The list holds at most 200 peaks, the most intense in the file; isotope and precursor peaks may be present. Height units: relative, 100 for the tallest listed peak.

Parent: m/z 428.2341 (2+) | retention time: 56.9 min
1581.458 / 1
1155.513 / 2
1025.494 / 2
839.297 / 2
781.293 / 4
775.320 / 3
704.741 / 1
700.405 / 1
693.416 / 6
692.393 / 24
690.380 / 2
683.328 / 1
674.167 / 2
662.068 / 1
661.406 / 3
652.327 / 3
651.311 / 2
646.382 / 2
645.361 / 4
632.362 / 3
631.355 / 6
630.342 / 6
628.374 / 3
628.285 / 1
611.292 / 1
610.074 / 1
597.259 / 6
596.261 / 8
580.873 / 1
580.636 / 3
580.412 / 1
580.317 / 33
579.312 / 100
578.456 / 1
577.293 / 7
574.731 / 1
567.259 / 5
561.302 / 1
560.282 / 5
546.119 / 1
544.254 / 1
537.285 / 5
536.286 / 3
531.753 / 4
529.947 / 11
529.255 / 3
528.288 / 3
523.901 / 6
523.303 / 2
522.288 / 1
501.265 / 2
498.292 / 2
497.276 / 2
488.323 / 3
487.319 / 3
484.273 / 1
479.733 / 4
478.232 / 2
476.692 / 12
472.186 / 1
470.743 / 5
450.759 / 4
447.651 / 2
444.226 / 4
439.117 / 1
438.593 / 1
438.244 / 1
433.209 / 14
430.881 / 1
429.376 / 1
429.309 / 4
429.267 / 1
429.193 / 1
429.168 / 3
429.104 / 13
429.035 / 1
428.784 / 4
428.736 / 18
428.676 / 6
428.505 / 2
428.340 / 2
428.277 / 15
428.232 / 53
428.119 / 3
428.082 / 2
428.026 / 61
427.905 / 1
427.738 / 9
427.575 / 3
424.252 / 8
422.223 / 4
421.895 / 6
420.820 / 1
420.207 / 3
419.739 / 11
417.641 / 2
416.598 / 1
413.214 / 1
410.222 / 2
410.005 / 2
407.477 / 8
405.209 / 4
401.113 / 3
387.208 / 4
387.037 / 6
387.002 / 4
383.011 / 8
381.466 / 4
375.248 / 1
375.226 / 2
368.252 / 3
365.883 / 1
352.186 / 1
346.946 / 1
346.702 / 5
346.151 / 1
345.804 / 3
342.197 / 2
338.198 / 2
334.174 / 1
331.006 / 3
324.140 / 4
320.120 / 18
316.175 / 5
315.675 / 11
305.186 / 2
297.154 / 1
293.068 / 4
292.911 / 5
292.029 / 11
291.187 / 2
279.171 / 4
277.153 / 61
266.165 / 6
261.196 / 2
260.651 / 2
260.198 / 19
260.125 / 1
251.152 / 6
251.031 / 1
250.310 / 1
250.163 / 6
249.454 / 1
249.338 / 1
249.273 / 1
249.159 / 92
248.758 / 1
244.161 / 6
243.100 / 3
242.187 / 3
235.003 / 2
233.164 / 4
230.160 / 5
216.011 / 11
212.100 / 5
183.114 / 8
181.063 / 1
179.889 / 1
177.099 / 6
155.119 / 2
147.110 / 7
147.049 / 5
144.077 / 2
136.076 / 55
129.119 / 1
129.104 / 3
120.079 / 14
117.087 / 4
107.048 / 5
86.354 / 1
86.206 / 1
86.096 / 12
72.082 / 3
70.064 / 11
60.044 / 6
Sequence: YLGFDIK (highly likely)
PTMs: none; Explained intensity: 46%; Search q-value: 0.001; From protein: Imidazole glycerol phosphate synthase hisHF (L484_008077, W9R2X5); Measured neutral mass: 854.454 Da; Residues the ladder does not order: none
Peak annotations:
- y1, 147.110
- y2, 260.198
- y3, 375.226
- y4, 522.288
- y5, 579.312
- y6, 692.393
- y6 2+, 346.702
- b2, 277.153
- b3, 334.174
- b5, 596.261
- y2-H2O, 242.187
- y5-H2O, 561.302
- a2, 249.159
- precursor 2+, 428.232
- int LGFD, 433.209
- L/I immonium, 86.096
- F immonium, 120.079
- Y immonium, 136.076
- y5 isotope, 580.317
- b5 isotope, 597.259

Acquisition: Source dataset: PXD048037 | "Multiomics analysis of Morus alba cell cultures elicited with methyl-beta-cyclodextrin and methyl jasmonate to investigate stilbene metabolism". Species of origin: Morus alba. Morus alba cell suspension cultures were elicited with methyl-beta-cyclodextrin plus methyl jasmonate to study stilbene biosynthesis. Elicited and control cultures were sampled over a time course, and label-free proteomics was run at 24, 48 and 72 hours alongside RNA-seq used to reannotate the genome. Recorded for this sample: material: suspension culture cells; extract: total protein, phenol extraction, tryptic digest; time: 24 h. The proteins had been digested by trypsin. MS/MS on 6550 iFunnel Q-TOF LC/MS, fragmentation by CID.